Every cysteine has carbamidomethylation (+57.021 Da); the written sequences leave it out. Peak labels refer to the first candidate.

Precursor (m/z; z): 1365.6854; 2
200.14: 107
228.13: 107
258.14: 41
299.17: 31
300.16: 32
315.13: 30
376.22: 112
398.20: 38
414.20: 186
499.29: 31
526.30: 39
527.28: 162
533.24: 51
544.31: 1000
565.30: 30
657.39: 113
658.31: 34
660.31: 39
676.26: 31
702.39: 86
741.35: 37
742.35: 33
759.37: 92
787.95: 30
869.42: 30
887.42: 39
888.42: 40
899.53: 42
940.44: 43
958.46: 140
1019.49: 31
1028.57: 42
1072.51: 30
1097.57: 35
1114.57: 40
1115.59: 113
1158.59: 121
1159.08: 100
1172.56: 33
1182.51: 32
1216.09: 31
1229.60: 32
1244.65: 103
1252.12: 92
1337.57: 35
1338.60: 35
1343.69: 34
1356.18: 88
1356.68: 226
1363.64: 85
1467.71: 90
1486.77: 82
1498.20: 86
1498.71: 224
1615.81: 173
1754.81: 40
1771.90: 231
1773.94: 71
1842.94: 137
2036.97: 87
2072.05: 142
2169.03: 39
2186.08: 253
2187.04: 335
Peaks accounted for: {"544.31": "y5", "2186.08": "b20", "1771.90": "y16", "1356.68": "prec-NH3++", "414.20": "b4", "1615.81": "y14", "527.28": "b5", "2072.05": "y19", "958.46": "b9", "1842.94": "y17", "1158.59": "y21++", "1115.59": "y10", "657.39": "y6", "376.22": "y3", "228.13": "b2", "200.14": "a2", "1244.65": "y11", "759.37": "b7", "1467.71": "b14-H2O", "1356.18": "prec-H2O++", "1486.77": "y13", "940.44": "b9-H2O", "1028.57": "y9", "899.53": "y8", "258.14": "y2-NH3", "1114.57": "b11", "888.42": "b8 M+1", "526.30": "y5-H2O", "2169.03": "b20-NH3", "887.42": "b8", "398.20": "internal PATQ", "741.35": "b7-H2O", "658.31": "b6", "742.35": "b7-NH3", "300.16": "internal IAD", "1216.09": "y22++", "299.17": "b3", "869.42": "b8-H2O"}
Top hit: NIADLMTQAGVEELESENKIPATQK at M+1, highly likely, 90%
PTMs: none
Chemical formula: C115H193N31O43S
Backbone bonds with an ion: 17 of 24
Protein: Heat shock factor-binding protein 1 (HSBP1, O75506)
Protein positions: 51-75
Taxon: Homo sapiens
Observed mass: 2729.356 Da (M+1 peak)
Residues whose order the peaks leave open: N1-I2, G10-V11, E13-L14, N18-K19, P21-A22, T23-K25

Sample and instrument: Sample organism: Homo sapiens. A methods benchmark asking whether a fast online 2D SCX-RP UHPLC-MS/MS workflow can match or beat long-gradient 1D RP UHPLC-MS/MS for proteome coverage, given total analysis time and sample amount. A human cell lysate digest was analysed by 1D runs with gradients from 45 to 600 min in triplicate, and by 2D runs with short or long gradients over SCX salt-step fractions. Sample conditions: material: cell lysate tryptic digest; method: 1D RP UHPLC-MS/MS, 480 min gradient. The protease here was trypsin. Fragmentation mode: HCD.